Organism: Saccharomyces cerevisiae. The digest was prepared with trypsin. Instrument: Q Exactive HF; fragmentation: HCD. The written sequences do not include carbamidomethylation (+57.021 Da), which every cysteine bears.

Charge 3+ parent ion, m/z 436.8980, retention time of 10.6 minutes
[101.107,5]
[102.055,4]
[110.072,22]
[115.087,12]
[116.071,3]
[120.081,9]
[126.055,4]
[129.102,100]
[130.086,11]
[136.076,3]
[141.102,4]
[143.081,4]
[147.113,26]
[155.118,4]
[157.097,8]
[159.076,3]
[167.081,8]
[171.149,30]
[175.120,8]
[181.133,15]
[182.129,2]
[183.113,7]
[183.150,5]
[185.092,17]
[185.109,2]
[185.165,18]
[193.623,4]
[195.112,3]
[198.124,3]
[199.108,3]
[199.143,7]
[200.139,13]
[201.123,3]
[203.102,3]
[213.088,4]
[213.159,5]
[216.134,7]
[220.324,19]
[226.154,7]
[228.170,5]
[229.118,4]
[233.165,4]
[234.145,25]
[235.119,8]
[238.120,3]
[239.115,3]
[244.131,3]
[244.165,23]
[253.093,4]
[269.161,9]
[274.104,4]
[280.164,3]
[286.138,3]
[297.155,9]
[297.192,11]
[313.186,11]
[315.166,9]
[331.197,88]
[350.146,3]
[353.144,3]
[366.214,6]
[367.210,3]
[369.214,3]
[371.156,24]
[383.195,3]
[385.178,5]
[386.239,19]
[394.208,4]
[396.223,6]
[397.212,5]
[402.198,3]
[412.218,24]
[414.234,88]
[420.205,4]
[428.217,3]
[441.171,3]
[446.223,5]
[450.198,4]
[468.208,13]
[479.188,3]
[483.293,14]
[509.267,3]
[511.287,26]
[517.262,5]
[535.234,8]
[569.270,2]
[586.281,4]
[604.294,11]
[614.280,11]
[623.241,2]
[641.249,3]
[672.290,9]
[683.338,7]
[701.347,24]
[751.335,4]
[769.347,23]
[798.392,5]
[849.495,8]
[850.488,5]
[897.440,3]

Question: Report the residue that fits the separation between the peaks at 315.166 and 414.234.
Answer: The gap equals 99.068 and corresponds to valine (V), which has a residue mass of 99.068.

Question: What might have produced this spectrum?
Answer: KADVPPPSADPSK
Match confidence: 0.99
Also possible: nothing close

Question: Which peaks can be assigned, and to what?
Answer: {"129.10": "y1-18", "331.20": "y3", "414.23": "b4", "147.11": "y1", "511.29": "b5", "234.15": "y2", "371.16": "internal PSAD", "701.35": "y7", "386.24": "a4", "483.29": "a5", "468.21": "internal PPSAD", "200.14": "b2", "130.09": "y1-17", "604.29": "y6", "313.19": "y3-18", "297.16": "b3-18", "315.17": "b3", "157.10": "y3-18(2+)", "683.34": "y7-18", "216.13": "y2-18", "183.11": "b2-17", "396.22": "b4-18", "101.11": "a1", "517.26": "y5", "397.21": "b4-17", "798.39": "y8", "446.22": "y4", "586.28": "y6-18", "274.10": "internal SAD", "383.20": "internal ADVP", "428.22": "y4-18", "286.14": "internal ADV", "199.11": "b4-17(2+)", "182.13": "b2-18"}

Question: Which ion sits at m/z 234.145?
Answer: That's y2 at m/z 234.145, in other words the last 2 residues (SK), charge 1+.

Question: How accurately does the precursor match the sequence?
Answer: The m/z calculates to 436.8980, so the error is 0.0 ppm.

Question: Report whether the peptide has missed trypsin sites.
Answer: The missed-cleavage count is 1, with no cut after K1.